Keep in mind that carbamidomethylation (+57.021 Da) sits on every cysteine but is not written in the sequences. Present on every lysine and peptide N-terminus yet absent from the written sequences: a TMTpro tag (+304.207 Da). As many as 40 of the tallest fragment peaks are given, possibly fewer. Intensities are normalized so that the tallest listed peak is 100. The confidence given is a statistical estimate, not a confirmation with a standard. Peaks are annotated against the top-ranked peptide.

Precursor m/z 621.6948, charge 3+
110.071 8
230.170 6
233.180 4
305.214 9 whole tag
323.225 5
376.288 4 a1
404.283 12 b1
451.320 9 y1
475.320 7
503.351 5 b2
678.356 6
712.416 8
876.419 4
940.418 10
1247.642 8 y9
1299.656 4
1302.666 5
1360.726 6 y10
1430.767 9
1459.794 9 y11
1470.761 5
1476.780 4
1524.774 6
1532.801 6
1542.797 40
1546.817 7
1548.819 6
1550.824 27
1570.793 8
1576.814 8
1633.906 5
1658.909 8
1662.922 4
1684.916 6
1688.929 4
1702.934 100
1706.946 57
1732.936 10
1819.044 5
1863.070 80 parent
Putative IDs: {"VVISASTETPTK plus a sodium ion in place of a proton (+21.982 Da), site not determined": "35%", "another sequence or form": "65%"}

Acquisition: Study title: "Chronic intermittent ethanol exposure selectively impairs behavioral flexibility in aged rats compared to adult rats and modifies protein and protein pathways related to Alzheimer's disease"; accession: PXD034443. Sample origin: Rattus norvegicus. Experimental condition: material: hippocampus; time: aged (70 weeks old at start); tmt mix: ethanol gavage and water gavage rats; fraction: 8. The protein sample was treated with trypsin for digestion. These spectra were measured on Q Exactive HF.